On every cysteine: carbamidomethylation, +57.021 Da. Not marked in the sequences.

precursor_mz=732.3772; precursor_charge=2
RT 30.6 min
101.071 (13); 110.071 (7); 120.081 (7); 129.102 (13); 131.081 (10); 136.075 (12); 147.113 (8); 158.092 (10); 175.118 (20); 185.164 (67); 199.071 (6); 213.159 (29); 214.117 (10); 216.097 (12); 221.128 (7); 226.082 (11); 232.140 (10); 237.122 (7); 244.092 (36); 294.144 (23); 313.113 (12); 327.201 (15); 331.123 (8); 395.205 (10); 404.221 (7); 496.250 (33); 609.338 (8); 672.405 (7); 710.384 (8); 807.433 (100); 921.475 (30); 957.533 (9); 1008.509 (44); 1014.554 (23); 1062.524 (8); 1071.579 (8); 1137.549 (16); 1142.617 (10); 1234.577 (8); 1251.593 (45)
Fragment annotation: 807.433: y7+, 185.164: a2+, 1251.593: y11+, 1008.509: y9+, 244.092: int. NE, 496.250: y4+, 921.475: y8+, 213.159: b2+, 175.118: y1+, 1137.549: y10+, 327.201: b3+, 136.075: Y immonium, 216.097: int. NE-CO, 313.113: int. NES-H2O, 226.082: int. NE-H2O, 232.140: y2+, 158.092: y1-NH3+, 395.205: y3+, 214.117: int. VN, 609.338: y5+, 331.123: int. NES, 710.384: y6+, 1234.577: y11-NH3+, 404.221: y7++
Top candidate: IVNESNPTITYGR
Match probability: 99%
Calculated monoisotopic mass: 1462.7416 Da | Precursor error: -1.2 ppm | Share of listed intensity explained: 77% | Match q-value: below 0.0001 | Taxon: Phaeodactylum tricornutum | Order not fixed by the main ion series: I1-V2

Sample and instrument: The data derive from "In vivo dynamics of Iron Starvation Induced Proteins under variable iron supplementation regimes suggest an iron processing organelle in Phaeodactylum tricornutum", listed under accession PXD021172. The sample was obtained from Phaeodactylum tricornutum. Experimental condition: material: cells. For digestion, trypsin was used. Recorded on Q Exactive Plus.